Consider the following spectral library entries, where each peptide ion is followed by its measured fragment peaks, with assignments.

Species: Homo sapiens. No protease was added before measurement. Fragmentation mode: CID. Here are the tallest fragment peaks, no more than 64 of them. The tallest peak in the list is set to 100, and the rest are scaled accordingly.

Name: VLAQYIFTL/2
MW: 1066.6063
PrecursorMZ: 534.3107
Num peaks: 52
151.131 3
151.138 1
178.241 2
178.251 2
185.164 2 a(2)
213.160 3 b(2)
221.128 3 int. FT-CO
233.150 4 y(2)
249.123 9 int. FT
284.196 1 b(3)
348.177 2
362.207 4 y(3)-H2O
380.217 69 y(3)
412.255 6 b(4)
418.298 3
419.228 1
427.303 3
432.810 3
433.800 2
435.224 2
448.342 4
449.224 1
449.345 12
462.238 1
468.763 4
475.291 2 y(4)-H2O
478.202 1
481.188 3
489.701 4
493.302 6 y(4)
498.259 1
503.202 1
511.701 4
512.213 1
516.112 1
516.266 1
516.304 6
517.289 2
575.318 6 b(5)
589.333 1
618.363 1
633.323 3
638.353 1 y(5)-H2O
656.366 8 y(5)
688.402 100 b(6)
719.416 2
721.389 1
835.472 9 b(7)
837.450 10 y(7)-H2O
906.330 1
918.508 2 b(8)-H2O
936.521 8 b(8)
How sure: high, 99%